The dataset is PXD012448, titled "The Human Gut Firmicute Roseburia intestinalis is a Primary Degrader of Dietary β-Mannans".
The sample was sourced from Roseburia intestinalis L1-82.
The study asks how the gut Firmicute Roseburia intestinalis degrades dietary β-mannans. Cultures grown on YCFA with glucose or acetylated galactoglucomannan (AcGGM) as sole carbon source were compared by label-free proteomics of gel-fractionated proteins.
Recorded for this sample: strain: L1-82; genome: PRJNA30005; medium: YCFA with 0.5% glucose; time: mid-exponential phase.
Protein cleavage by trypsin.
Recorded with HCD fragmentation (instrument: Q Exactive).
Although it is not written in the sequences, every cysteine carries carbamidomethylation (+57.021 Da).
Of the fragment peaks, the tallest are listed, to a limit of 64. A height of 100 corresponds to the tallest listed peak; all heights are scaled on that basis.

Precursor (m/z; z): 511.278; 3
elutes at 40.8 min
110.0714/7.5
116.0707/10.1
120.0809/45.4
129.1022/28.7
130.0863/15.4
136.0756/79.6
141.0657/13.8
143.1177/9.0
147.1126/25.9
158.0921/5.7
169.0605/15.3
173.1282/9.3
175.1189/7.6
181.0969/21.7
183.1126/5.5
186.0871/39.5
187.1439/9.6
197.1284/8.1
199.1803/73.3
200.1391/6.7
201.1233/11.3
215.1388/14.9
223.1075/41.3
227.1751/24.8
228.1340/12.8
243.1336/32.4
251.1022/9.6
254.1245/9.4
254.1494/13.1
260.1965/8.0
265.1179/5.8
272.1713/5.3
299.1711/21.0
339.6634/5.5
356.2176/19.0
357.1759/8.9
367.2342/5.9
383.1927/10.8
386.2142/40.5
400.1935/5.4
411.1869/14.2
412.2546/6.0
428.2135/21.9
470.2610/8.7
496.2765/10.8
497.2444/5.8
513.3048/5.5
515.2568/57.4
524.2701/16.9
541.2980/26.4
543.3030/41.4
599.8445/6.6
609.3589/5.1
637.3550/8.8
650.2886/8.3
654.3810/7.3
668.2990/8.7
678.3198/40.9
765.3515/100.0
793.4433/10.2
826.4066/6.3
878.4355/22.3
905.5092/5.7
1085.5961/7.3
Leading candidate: ANLELIISYENRP
Posterior probability: 99%
Lower-ranked matches: none in contention
Modifications: none
Calculated mass: 1530.8042 Da
Backbone bonds with an ion: 11 of 12
From protein: YARHG domain-containing protein (RIL182_04135, C7GCM8)
Residues: 538-550
Protein's organism: Roseburia intestinalis
Order taken from the database: A1-N2
Fragment matches:
| m/z | ion |
|---|---|
| 116.07 | y1 |
| 136.08 | imm(Y) |
| 158.09 | a2 |
| 169.06 | b2-NH3 |
| 173.13 | int(IS-CO) |
| 183.11 | int(IS-H2O) |
| 186.09 | b2 |
| 199.18 | int(LI-CO) |
| 200.14 | int(NL-CO) |
| 201.12 | int(IS) |
| 215.14 | int(LE-CO) |
| 223.11 | int(SY-CO) |
| 227.18 | int(LI) |
| 228.13 | int(NL) |
| 243.13 | int(LE) |
| 251.10 | int(SY) |
| 272.17 | y2 |
| 299.17 | b3 |
| 339.66 | y5 2+ |
| 356.22 | int(LEL) |
| 357.18 | int(NLE) |
| 386.21 | y3 |
| 400.19 | int(ENR) |
| 411.19 | b4-NH3 |
| 428.21 | b4 |
| 470.26 | int(NLEL) |
| 497.24 | y4-H2O |
| 513.30 | a5 |
| 515.26 | y4 |
| 524.27 | b5-NH3 |
| 541.30 | b5 |
| 637.36 | b6-NH3 |
| 654.38 | b6 |
| 678.32 | y5 |
| 765.35 | y6 |
| 878.44 | y7 |